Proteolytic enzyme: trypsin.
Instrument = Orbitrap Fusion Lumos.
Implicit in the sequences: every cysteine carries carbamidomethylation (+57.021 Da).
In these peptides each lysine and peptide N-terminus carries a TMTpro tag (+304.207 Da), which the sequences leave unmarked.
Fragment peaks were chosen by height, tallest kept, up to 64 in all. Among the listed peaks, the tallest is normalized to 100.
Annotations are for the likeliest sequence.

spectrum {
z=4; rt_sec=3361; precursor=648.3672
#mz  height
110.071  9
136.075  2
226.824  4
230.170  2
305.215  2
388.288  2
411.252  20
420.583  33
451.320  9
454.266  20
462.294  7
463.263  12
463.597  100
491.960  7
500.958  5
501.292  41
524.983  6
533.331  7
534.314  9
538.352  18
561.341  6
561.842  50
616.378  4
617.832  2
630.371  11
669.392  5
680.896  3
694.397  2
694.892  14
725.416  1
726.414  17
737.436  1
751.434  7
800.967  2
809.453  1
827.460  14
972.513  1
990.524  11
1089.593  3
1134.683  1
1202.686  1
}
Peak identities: y1 451.320 | y2 538.352 | y3 669.392 | y4 726.414 | y5 827.460 | y6 990.524 | y7 1089.593 | y8 1202.686 | b3²⁺ 462.294 | b5²⁺ 533.331 | b6²⁺ 561.842 | b7²⁺ 630.371 | b7³⁺ 420.583 | b8²⁺ 694.892 | b8³⁺ 463.597 | b9²⁺ 751.434 | b9³⁺ 501.292 | b10²⁺ 800.967 | b10³⁺ 534.314 | y5-H2O 809.453 | y6-H2O 972.513 | Imm-H 110.071 | Imm-Y 136.075 | whole tag 305.215
Ranked matches: {"AKDAAGHELVYTGMSK": "very strong"}
Formula: C96[13C]21H191N23[15N]6O33S
Precursor mass error: -0.4 ppm
Matched intensity: 79%
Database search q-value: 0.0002
Precursor neutral mass: 2589.440 Da